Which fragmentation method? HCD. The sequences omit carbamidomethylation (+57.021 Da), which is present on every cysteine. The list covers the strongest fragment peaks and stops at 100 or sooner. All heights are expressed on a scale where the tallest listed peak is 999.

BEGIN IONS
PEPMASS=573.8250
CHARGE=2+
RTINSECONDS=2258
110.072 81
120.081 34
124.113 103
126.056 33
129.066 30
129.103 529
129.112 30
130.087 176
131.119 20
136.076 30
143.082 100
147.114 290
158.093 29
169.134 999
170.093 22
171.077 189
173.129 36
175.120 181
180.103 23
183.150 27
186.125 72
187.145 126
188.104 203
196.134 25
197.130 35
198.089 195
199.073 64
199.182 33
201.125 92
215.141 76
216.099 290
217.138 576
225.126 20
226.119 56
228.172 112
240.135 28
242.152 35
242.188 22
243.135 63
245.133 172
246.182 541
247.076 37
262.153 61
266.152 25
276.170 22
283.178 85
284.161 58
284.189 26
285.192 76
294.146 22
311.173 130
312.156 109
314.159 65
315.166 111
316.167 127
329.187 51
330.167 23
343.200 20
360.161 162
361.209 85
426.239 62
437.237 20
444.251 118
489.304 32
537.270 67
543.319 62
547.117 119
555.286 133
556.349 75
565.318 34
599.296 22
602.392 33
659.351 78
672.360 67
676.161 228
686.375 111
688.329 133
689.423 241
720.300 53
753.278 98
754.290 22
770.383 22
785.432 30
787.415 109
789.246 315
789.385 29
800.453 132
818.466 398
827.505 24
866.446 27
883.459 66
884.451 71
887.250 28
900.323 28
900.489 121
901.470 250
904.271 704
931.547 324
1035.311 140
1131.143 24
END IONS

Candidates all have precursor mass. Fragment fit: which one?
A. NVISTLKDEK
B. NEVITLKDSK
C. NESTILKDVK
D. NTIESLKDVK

Answer: D, NTIESLKDVK.

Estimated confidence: 99%
Peak identities: {"y2": 246.18, "y1-H2O": 129.10, "y7": 818.47, "y8": 931.55, "b2": 216.10, "y1": 147.11, "b8": 901.47, "y6": 689.42, "a2": 188.10, "b2-H2O": 198.09, "y1-NH3": 130.09, "y7-H2O": 800.45, "b3-H2O": 311.17, "internal SLKD": 444.25, "y2-H2O": 228.17, "b3-NH3": 312.16, "y3": 361.21, "b8-NH3": 884.45, "b8-H2O": 883.46, "b2-NH3": 199.07, "b3": 329.19, "prec-NH3 2+": 565.32, "y5": 602.39, "y4": 489.30, "internal IES": 330.17, "y3-H2O": 343.20}